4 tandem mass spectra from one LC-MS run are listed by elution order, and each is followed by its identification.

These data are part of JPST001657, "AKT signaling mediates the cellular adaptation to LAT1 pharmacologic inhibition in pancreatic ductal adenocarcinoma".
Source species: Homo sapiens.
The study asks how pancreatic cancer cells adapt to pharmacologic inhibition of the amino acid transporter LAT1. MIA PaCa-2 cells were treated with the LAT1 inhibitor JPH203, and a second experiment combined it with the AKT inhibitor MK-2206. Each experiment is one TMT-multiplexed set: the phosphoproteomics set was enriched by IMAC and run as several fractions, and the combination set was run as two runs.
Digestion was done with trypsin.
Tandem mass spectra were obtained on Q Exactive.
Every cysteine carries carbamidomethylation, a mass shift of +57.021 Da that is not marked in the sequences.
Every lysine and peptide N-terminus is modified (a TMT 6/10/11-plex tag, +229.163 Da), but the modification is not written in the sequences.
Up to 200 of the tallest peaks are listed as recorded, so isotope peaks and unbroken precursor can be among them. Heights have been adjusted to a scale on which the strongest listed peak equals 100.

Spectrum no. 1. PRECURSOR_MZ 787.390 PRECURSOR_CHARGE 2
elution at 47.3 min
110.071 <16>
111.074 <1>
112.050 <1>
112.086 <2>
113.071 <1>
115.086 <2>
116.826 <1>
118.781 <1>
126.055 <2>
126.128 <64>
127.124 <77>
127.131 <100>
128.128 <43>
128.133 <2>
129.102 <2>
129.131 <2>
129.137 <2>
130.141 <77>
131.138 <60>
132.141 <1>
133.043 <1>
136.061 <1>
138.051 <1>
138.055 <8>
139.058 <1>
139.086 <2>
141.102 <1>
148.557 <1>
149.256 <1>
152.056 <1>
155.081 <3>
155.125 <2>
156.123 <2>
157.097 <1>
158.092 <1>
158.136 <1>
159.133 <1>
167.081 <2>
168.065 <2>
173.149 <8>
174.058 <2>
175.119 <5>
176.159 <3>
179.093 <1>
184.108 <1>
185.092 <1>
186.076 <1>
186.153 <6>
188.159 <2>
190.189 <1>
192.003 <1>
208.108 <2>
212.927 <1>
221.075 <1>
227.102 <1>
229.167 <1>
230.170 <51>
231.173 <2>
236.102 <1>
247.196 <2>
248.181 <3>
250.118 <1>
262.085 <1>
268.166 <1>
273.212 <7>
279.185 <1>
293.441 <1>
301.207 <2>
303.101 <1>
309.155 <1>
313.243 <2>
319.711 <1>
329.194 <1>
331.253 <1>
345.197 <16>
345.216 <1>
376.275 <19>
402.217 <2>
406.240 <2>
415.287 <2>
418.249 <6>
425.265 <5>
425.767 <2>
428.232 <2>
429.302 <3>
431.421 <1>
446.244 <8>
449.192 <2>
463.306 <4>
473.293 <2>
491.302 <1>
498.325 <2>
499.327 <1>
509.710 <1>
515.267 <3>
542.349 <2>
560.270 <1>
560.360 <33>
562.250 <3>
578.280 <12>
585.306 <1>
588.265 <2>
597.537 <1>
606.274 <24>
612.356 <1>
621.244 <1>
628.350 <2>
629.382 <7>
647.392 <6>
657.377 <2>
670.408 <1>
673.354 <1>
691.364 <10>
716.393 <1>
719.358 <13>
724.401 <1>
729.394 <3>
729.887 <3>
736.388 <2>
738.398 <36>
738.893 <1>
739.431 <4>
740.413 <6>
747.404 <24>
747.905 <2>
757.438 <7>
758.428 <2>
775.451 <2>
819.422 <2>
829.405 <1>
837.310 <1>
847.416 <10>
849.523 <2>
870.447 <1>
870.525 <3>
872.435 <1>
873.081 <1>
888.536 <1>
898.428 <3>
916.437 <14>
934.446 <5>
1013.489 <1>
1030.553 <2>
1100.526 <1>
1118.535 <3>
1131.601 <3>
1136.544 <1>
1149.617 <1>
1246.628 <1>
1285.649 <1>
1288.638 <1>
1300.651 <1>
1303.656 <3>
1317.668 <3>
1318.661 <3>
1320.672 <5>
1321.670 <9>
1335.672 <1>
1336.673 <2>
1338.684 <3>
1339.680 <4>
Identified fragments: 376.275: y1; 463.306: y2; 560.360: y3; 345.197: b1; 446.244: b2; 606.274: b3; 719.358: b4; 847.416: b5; 542.349: y3-H2O; 629.382: y4-H3PO4; 757.438: y5-H3PO4; 870.525: y6-H3PO4; 1030.553: y7-H3PO4; 1131.601: y8-H3PO4; 428.232: b2-H2O; 588.265: b3-H2O; 829.405: b5-H2O; 916.437: b6-H3PO4; 1013.489: b7-H3PO4; 1100.526: b8-H3PO4; 418.249: a2; 578.280: a3; 691.364: a4; 819.422: a5; 738.398: precursor-H3PO4++; 157.097: internal PS-CO; 167.081: internal PS-H2O; 185.092: internal PS; 262.085: internal TC; 133.043: C(cam) immonium; 230.170: tag ion; 126.128: tag reporter; 127.124: tag reporter; 127.131: tag reporter; 128.128: tag reporter; 128.133: tag reporter; 129.131: tag reporter; 129.137: tag reporter; 130.141: tag reporter; 131.138: tag reporter; 132.141: tag reporter 13C; 231.173: tag ion 13C; 738.893: precursor-H3PO4++ 13C
Putative IDs:
- DTCIQS[Phospho]PSK	99%
PTMs: phosphorylation on S6
Backbone bonds with an ion: 8 of 8

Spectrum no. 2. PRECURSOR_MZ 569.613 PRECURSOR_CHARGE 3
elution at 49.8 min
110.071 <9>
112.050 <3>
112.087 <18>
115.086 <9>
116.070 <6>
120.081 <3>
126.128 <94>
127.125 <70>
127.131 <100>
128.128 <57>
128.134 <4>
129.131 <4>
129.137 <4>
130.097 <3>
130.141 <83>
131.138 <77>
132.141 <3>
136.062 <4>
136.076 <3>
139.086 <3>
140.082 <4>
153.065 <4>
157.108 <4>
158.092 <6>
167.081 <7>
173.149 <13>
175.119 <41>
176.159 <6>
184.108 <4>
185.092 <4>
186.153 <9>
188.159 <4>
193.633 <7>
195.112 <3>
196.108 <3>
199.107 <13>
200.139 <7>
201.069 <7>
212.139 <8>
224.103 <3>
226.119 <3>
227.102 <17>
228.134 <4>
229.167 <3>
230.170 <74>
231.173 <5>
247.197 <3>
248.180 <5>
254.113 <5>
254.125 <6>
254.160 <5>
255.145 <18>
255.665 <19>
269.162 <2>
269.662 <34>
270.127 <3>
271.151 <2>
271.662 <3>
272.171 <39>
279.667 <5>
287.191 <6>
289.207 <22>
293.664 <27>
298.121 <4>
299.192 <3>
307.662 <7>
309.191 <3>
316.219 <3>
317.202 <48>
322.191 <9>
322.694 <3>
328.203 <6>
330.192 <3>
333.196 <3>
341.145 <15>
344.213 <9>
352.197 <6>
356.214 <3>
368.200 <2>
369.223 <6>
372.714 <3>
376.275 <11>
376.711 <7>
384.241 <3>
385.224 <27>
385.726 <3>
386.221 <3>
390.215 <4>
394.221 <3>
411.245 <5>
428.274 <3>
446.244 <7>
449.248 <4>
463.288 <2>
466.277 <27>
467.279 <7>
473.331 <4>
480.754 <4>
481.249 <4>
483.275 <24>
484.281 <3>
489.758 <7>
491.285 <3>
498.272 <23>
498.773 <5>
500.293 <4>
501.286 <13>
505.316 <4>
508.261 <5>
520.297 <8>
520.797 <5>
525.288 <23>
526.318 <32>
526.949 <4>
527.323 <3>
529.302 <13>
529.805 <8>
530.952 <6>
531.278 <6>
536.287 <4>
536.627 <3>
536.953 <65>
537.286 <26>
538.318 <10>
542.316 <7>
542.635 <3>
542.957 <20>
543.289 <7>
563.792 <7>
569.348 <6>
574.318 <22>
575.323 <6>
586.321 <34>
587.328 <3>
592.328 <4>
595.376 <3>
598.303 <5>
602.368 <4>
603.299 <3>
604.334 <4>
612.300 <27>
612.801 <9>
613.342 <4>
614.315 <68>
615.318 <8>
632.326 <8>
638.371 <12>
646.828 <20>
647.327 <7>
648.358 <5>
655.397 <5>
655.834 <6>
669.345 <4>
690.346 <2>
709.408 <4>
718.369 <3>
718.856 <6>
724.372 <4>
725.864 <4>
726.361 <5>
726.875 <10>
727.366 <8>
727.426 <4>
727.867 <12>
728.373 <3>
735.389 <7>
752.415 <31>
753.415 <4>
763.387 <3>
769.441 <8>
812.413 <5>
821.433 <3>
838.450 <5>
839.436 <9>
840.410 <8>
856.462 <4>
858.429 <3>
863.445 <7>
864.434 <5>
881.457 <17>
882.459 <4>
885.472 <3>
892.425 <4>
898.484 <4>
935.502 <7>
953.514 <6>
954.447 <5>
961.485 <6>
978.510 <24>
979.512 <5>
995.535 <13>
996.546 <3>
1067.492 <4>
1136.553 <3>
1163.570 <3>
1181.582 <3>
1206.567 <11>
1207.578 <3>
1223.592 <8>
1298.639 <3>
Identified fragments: 175.119: y1; 272.171: y2; 428.274: y3; 542.316: y4; 271.662: y4++; 655.397: y5; 328.203: y5++; 769.441: y6; 385.224: y6++; 898.484: y7; 995.535: y8; 498.272: y8++; 563.792: y9++; 317.202: b1; 157.108: y1-H2O; 158.092: y1-NH3; 254.160: y2-H2O; 255.145: y2-NH3; 411.245: y3-NH3; 525.288: y4-NH3; 638.371: y5-NH3; 752.415: y6-NH3; 376.711: y6-NH3++; 881.457: y7-NH3; 978.510: y8-NH3; 489.758: y8-NH3++; 598.303: y10-H3PO4++; 646.828: y11-H3PO4++; 483.275: b3-H3PO4; 614.315: b4-H3PO4; 840.410: b6-H3PO4; 954.447: b7-H3PO4; 1181.582: b9-H3PO4; 669.345: b10-H3PO4++; 289.207: a1; 536.953: precursor-H3PO4+++; 199.107: internal PE-CO; 200.139: internal NL-CO; 227.102: internal PE; 228.134: internal NL; 271.151: internal NR; 341.145: internal PEN; 724.372: internal PENLNR; 112.087: R-NH3 immonium; 230.170: tag ion; 126.128: tag reporter; 127.125: tag reporter; 127.131: tag reporter; 128.128: tag reporter; 128.134: tag reporter; 129.131: tag reporter; 129.137: tag reporter; 130.141: tag reporter; 131.138: tag reporter; 132.141: tag reporter 13C; 231.173: tag ion 13C; 385.726: y6++ 13C; 484.281: b3-H3PO4 13C; 498.773: y8++ 13C; 537.286: precursor-H3PO4+++ 13C; 615.318: b4-H3PO4 13C; 647.327: y11-H3PO4++ 13C; 753.415: y6-NH3 13C; 882.459: y7-NH3 13C; 979.512: y8-NH3 13C; 996.546: y8 13C
Putative IDs:
- SPS[Phospho]MPENLNRPR	98%
PTMs: phosphorylation on S3
Backbone bonds with an ion: 10 of 11

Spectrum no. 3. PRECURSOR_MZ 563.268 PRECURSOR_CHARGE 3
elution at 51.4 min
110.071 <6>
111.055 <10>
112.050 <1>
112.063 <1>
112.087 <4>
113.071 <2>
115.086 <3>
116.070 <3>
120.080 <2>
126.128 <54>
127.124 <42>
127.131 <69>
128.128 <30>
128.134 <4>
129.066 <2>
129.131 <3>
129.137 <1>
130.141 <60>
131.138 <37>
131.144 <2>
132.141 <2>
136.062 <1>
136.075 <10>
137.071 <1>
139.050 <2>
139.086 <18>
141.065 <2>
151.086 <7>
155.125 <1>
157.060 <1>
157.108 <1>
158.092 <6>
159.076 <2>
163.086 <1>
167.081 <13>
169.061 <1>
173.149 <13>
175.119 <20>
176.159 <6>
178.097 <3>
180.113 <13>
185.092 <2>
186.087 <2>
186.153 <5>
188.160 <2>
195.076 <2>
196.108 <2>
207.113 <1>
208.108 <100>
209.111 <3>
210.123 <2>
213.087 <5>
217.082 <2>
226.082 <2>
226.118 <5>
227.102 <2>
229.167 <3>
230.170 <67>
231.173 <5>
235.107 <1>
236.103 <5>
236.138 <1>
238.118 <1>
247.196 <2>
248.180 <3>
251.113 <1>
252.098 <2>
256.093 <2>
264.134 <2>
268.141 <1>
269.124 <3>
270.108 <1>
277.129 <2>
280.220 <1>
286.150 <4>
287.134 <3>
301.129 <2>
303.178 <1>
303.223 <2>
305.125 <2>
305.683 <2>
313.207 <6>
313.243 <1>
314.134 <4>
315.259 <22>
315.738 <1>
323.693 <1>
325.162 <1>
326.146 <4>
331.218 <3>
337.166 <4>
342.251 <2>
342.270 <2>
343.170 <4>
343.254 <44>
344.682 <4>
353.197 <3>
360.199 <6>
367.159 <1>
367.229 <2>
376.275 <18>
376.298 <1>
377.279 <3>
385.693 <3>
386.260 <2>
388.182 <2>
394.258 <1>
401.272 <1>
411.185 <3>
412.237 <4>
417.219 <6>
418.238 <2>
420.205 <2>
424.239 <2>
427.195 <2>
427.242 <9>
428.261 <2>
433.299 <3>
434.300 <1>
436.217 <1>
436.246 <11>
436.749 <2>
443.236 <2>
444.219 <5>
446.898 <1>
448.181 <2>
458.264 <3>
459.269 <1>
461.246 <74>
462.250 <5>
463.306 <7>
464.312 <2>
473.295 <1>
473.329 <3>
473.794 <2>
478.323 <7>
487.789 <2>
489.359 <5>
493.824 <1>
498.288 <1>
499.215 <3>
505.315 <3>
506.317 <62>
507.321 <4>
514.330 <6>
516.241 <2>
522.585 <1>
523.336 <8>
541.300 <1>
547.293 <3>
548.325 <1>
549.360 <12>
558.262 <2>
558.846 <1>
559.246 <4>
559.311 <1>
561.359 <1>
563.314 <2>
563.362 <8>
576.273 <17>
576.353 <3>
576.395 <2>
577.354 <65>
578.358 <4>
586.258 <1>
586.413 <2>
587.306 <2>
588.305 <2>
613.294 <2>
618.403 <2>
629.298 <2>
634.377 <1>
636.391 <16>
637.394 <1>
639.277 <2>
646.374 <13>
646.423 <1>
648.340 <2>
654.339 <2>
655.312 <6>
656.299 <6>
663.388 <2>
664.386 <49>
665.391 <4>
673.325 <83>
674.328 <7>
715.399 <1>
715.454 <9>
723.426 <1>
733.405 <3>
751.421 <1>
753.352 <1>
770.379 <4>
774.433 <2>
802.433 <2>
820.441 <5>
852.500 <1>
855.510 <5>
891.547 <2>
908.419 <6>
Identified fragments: 175.119: y1; 303.178: y2; 360.199: y3; 461.246: y4; 576.273: y5; 673.325: y6; 337.166: y6++; 770.379: y7; 385.693: y7++; 343.254: b1; 506.317: b2; 577.354: b3; 664.386: b4; 751.421: b5; 157.108: y1-H2O; 158.092: y1-NH3; 286.150: y2-NH3; 343.170: y3-NH3; 443.236: y4-H2O; 444.219: y4-NH3; 558.262: y5-H2O; 559.246: y5-NH3; 655.312: y6-H2O; 656.299: y6-NH3; 753.352: y7-NH3; 420.205: y8-H3PO4++; 646.374: b4-H2O; 733.405: b5-H2O; 820.441: b6-H3PO4; 315.259: a1; 478.323: a2; 549.360: a3; 636.391: a4; 723.426: a5; 141.065: internal AS-H2O; 159.076: internal AS; 185.092: internal PD-CO; 186.087: internal GQ; 207.113: internal YA-CO; 213.087: internal PD; 217.082: internal DT; 235.107: internal YA; 269.124: internal TGQ-H2O; 287.134: internal TGQ; 314.134: internal PDT; 411.185: internal PPDT; 499.215: internal PDTGQ; 112.087: R-NH3 immonium; 136.075: Y immonium; 230.170: tag ion; 126.128: tag reporter; 127.124: tag reporter; 127.131: tag reporter; 128.128: tag reporter; 128.134: tag reporter; 129.131: tag reporter; 129.137: tag reporter; 130.141: tag reporter; 131.138: tag reporter; 131.144: tag reporter; 132.141: tag reporter 13C; 231.173: tag ion 13C; 462.250: y4 13C; 507.321: b2 13C; 578.358: b3 13C; 637.394: a4 13C; 665.391: b4 13C; 674.328: y6 13C
Putative IDs:
- IYASSS[Phospho]PPDTGQR	98%
PTMs: phosphorylation on S6
Backbone bonds with an ion: 12 of 12

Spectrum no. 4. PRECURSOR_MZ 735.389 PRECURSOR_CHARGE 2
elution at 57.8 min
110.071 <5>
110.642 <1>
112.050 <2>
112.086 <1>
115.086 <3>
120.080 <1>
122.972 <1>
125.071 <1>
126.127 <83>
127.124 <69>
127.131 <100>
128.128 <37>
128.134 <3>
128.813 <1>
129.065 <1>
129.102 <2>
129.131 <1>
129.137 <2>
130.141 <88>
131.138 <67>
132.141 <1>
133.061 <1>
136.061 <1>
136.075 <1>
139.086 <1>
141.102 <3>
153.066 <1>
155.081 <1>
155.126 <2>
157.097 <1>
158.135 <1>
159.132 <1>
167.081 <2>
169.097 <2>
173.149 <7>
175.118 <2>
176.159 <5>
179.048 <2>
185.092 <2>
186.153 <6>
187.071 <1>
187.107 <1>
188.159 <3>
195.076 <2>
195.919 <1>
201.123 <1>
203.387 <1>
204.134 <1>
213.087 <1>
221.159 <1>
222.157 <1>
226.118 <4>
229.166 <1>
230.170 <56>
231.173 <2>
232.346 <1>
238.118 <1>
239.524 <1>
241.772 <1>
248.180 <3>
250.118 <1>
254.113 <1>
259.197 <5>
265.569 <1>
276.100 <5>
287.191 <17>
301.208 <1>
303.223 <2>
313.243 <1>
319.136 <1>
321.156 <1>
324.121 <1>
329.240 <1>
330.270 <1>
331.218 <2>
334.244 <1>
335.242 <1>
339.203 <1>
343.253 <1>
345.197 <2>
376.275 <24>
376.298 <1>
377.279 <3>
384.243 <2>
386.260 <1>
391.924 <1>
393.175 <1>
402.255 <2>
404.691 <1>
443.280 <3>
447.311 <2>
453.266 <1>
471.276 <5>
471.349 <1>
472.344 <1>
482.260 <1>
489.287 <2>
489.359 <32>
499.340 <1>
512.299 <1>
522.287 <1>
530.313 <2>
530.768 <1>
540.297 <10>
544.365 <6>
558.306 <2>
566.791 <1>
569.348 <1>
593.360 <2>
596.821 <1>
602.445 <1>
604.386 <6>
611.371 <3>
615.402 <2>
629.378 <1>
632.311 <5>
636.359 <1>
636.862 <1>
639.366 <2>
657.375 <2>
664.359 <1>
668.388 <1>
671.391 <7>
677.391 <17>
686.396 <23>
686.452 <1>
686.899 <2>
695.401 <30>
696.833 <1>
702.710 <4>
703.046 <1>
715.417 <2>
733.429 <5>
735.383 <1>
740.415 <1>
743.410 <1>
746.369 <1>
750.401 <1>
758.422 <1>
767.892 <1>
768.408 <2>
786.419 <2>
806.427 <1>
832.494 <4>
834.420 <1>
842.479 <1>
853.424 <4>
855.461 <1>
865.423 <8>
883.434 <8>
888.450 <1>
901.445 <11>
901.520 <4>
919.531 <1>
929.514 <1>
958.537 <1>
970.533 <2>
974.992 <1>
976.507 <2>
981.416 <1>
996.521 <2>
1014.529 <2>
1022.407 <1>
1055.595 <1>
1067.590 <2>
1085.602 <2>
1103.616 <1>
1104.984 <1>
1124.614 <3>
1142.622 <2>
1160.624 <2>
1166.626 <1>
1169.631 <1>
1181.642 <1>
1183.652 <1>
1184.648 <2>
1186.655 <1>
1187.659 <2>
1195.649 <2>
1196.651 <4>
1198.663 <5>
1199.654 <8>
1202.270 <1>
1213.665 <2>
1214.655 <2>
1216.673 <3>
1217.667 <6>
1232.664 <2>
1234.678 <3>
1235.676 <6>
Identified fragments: 376.275: y1; 489.359: y2; 604.386: y3; 733.429: y4; 832.494: y5; 287.191: b1; 384.243: b2; 471.276: b3; 981.416: b7; 471.349: y2-H2O; 715.417: y4-H2O; 901.520: y6-H3PO4; 1085.602: y8-H3PO4; 453.266: b3-H2O; 540.297: b4-H3PO4; 639.366: b5-H3PO4; 768.408: b6-H3PO4; 883.434: b7-H3PO4; 996.521: b8-H3PO4; 259.197: a1; 443.280: a3; 686.396: precursor-H3PO4++; 735.383: precursor++; 230.170: tag ion; 126.127: tag reporter; 127.124: tag reporter; 127.131: tag reporter; 128.128: tag reporter; 128.134: tag reporter; 129.131: tag reporter; 129.137: tag reporter; 130.141: tag reporter; 131.138: tag reporter; 132.141: tag reporter 13C; 231.173: tag ion 13C; 377.279: y1 13C; 686.899: precursor-H3PO4++ 13C
Putative IDs:
- GPSS[Phospho]VEDIK	99%
PTMs: phosphorylation on S4
Backbone bonds with an ion: 8 of 8